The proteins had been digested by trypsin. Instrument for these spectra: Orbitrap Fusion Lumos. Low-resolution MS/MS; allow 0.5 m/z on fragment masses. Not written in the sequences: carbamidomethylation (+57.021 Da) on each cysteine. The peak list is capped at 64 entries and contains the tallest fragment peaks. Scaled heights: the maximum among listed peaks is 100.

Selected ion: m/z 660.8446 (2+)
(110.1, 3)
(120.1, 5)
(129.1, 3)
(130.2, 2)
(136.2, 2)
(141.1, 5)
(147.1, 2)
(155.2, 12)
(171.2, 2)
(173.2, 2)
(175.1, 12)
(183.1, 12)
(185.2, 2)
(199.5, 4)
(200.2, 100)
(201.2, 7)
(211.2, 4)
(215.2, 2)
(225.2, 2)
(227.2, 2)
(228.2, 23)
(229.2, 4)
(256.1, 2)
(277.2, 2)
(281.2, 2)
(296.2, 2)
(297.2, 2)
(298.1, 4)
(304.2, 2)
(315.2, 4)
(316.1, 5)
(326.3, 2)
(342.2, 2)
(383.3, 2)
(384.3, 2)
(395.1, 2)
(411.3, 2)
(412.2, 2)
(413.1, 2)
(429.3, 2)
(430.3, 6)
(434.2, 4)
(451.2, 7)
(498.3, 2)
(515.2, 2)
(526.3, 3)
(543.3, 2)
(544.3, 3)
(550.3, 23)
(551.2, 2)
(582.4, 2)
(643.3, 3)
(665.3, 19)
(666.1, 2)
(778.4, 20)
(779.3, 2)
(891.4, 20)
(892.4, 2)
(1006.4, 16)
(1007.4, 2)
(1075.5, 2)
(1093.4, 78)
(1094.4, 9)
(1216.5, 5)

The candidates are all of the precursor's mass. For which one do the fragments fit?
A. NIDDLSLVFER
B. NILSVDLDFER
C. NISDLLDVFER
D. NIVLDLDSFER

C (NISDLLDVFER).

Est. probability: 99%
Fragment ions: 120.1 = immonium F; 175.1 = y(1); 200.2 = a(2); 211.2 = b(2)-NH3; 228.2 = b(2); 297.2 = b(3)-H2O; 298.1 = b(3)-NH3; 304.2 = y(2); 315.2 = b(3); 412.2 = b(4)-H2O; 413.1 = b(4)-NH3; 430.3 = b(4); 434.2 = y(3)-NH3; 451.2 = y(3); 515.2 = a(5); 526.3 = b(5)-NH3; 543.3 = b(5); 550.3 = y(4); 551.2 = y(4) isotope; 665.3 = y(5); 666.1 = y(5) isotope; 778.4 = y(6); 779.3 = y(6) isotope; 891.4 = y(7); 892.4 = y(7) isotope; 1006.4 = y(8); 1007.4 = y(8) isotope; 1075.5 = y(9)-H2O; 1093.4 = y(9); 1094.4 = y(9) isotope